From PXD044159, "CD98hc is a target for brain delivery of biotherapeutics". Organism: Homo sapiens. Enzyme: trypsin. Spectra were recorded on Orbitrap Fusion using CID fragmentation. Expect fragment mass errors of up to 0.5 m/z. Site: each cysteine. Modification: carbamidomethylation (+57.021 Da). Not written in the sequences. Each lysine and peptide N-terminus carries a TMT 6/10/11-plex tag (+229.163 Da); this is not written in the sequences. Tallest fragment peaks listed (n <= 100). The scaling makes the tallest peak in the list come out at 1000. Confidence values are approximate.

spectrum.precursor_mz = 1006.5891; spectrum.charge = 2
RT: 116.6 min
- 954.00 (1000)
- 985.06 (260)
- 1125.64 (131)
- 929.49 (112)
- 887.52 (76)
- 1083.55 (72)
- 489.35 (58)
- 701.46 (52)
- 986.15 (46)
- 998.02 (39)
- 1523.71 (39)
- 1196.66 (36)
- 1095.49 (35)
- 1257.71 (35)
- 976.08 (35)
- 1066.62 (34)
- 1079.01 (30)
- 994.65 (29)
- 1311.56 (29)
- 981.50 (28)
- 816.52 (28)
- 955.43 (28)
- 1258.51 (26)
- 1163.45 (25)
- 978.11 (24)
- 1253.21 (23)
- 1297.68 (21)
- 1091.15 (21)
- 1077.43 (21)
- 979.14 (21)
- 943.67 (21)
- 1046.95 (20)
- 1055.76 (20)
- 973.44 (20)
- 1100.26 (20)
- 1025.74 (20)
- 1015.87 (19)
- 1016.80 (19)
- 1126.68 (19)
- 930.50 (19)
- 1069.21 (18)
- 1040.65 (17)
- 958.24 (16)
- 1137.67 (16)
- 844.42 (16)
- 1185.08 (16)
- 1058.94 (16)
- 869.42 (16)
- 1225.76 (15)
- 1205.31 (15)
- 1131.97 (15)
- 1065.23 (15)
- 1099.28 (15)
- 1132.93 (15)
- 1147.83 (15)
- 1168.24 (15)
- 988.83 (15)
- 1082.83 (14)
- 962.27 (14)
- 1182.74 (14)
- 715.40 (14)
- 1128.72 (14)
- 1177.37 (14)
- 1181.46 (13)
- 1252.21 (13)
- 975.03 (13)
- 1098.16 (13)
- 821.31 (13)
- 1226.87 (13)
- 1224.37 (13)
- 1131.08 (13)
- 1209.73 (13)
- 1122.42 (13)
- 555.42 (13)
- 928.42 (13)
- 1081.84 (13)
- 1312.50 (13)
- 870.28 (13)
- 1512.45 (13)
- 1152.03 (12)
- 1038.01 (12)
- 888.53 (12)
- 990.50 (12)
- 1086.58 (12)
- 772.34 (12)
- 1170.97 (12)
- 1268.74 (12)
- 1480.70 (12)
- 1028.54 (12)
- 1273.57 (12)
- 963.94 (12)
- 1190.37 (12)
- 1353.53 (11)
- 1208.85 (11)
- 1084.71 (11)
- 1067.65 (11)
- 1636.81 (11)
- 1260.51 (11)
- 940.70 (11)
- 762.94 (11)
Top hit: SRLQ[+0.9840]TAPVPMPDLK (tentative, 60%); SR[+0.9840]LQTAPVPMPDLK (doubtful, 30%)
Organism: Homo sapiens | Measured neutral mass: 2011.164 Da
Peak annotations under the best match: 489.35 y2, 701.46 y4, 816.52 b5, 887.52 b6, 888.53 b6+i, 929.49 y6, 930.50 y6+i, 1066.62 b8-NH3, 1067.65 b8-NH3+i, 1083.55 b8, 1084.71 b8+i, 1125.64 y8, 1126.68 y8+i, 1196.66 y9, 1297.68 y10, 1523.71 b12